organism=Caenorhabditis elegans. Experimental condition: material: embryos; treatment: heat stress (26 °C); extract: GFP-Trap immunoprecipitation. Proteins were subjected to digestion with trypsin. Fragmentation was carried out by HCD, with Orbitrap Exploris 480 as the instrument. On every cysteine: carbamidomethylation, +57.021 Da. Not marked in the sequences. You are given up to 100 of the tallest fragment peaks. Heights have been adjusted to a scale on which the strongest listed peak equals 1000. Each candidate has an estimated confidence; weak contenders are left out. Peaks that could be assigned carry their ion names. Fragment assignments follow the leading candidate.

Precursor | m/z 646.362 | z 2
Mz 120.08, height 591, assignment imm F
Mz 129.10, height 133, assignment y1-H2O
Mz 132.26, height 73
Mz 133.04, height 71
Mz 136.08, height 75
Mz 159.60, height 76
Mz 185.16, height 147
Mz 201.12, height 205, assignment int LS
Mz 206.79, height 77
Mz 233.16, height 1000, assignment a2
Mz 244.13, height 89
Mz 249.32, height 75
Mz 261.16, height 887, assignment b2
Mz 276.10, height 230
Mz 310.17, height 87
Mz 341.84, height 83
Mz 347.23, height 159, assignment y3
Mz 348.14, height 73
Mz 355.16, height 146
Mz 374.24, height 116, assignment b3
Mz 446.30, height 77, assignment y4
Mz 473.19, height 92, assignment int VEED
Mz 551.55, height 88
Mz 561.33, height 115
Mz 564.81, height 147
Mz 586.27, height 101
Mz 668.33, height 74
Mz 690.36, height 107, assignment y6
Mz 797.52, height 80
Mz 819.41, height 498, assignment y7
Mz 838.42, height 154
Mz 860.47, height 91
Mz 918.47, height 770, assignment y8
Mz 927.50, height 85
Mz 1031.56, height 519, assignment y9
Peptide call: LFIVEEDVLSK, probability 0.99
Modified residues: none
Chemical formula: C60H98N12O19
Bonds covered: 6 of 10
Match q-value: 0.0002
Protein's organism: Caenorhabditis elegans
Observed mass: 1290.709 Da
Residues the ladder does not order: L1-F2, E6-D7, L9-K11